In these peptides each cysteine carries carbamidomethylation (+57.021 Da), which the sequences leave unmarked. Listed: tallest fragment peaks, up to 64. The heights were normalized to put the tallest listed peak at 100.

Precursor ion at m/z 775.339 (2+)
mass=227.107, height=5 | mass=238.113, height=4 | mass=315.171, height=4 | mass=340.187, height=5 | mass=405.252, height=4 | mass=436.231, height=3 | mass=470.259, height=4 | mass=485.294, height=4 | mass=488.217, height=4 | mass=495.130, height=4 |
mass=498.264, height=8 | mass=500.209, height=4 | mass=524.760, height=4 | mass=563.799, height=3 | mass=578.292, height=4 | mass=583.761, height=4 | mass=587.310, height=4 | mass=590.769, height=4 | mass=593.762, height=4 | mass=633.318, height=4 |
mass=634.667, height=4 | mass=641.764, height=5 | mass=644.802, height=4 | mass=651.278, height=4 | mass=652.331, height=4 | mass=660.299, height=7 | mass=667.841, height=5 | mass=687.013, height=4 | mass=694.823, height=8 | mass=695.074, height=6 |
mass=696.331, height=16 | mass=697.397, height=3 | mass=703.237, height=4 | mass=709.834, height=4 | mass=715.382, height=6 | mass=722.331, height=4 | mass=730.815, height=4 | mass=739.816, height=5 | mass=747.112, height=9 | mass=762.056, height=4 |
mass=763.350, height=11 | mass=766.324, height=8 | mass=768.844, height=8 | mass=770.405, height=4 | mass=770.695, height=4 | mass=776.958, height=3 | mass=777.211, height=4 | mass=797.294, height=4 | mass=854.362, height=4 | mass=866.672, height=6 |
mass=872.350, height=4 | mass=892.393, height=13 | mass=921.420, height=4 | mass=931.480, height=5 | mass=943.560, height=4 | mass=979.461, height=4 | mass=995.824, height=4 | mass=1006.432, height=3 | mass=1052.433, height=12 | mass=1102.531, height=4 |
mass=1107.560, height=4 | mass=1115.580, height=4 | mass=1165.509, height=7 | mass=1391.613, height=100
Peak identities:
ion	m/z
y11	1391.613
y7	892.393
y8	1052.433
y6	763.350
b5	498.264
y9	1165.509
y12^2+	739.816
y12-18^2+	730.815
Candidate peptides:
1. ASPEICEECIGER (99%)
Modifications: only the fixed ones
Calculated mass: 1548.6548 Da
Explained intensity: 38%
Bond coverage: 6 of 12
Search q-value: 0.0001
Neutral mass: 1548.663 Da

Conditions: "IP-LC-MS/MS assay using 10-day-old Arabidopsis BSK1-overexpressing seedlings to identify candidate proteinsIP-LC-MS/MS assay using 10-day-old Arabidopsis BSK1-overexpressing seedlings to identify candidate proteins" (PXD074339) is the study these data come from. Organism of origin: Arabidopsis thaliana. Conditions of this sample: material: seedlings; time: 10 days; extract: anti-GFP immunoprecipitation. The peptides result from digestion with trypsin. Acquisition: CID on timsTOF Pro.